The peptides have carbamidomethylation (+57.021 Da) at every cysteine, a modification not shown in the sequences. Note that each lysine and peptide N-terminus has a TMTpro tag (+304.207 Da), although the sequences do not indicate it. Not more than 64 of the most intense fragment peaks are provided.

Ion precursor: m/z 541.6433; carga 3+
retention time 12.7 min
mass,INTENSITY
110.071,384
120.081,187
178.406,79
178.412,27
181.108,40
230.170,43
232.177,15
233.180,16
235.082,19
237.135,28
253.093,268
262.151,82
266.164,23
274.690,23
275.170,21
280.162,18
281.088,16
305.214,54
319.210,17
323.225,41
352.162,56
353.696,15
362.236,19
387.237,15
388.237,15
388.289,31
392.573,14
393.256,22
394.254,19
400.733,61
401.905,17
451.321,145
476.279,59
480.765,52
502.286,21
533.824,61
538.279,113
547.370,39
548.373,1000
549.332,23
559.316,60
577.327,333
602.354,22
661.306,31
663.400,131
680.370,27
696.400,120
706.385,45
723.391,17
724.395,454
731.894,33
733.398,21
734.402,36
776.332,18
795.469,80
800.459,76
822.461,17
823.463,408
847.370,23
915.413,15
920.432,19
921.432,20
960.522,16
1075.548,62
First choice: GNTFVHDPK, firm
Modifications: only the fixed ones
Molecular formula: C61[13C]14H117N15[15N]4O20
Monoisotopic mass: 1621.9073 Da
Precursor mass error: +0.5 ppm
Share of listed intensity explained: 81%
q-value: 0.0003
Species: Homo sapiens
Neutral mass: 1621.908 Da
Residues whose order the peaks leave open: none
Matched peaks: 110.07 -> imm(H) | 120.08 -> imm(F) | 237.14 -> internal VH | 253.09 -> internal HD | 274.69 -> y2++ | 305.21 -> intact tag | 352.16 -> internal VHD | 362.24 -> b1 | 400.73 -> y4++ | 451.32 -> y1 | 476.28 -> b2 | 480.77 -> b6++ | 538.28 -> b7++ | 548.37 -> y2 | 549.33 -> a3 | 559.32 -> b3-H2O | 577.33 -> b3 | 663.40 -> y3 | 696.40 -> a4 | 706.39 -> b4-H2O | 724.40 -> b4 | 795.47 -> a5 | 800.46 -> y4 | 823.46 -> b5 | 960.52 -> b6 | 1075.55 -> b7

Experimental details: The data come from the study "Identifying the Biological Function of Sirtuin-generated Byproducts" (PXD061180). The sample comes from Homo sapiens. Experimental condition: strain: HCT116; material: cell lysate; extract: soluble fraction after 48-58 °C heat gradient; multiplexed treatments: water control, O-acetyl-ADP-ribose, ADP-ribose, nicotinamide, NAD, AMP (1 mM each). Digestion of the proteins employed trypsin. Tandem mass spectra were obtained on Orbitrap Fusion Lumos by means of HCD fragmentation.